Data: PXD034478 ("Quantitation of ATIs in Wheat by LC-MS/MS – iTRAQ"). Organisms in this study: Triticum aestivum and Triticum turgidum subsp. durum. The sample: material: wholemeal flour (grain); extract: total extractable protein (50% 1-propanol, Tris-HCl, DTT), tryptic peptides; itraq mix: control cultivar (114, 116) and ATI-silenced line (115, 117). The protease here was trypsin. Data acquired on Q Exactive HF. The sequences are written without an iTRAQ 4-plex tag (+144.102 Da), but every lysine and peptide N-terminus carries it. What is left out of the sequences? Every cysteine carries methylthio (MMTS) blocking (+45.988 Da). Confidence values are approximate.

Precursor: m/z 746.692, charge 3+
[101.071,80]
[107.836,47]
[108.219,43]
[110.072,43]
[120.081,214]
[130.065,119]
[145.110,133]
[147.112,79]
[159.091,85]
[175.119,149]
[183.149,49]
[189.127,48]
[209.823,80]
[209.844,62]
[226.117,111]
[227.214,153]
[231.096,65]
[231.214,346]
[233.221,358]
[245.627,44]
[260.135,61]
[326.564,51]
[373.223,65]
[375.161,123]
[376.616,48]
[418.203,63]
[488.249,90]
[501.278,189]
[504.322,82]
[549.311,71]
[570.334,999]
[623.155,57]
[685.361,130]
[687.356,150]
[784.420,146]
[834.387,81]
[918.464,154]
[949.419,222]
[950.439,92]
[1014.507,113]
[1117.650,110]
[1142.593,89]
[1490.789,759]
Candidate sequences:
1. VEQWM(+15.99)DFGATEVDPNIAR (prob. 99%)
Mods: oxidation on M5 | Formula: C95[13C]3H148N25[15N]O32S | Intensity explained: 41% | Cleavages seen: 8 of 17 | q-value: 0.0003 | Neutral mass: 2237.054 Da
Fragment annotation: 101.071 [imm Q] | 120.081 [imm F] | 145.110 [tag ion] | 159.091 [imm W] | 175.119 [y1] | 231.096 [internal-TE] | 373.223 [b2] | 501.278 [b3] | 570.334 [y5] | 685.361 [y6] | 687.356 [b4] | 834.387 [b5] | 949.419 [b6]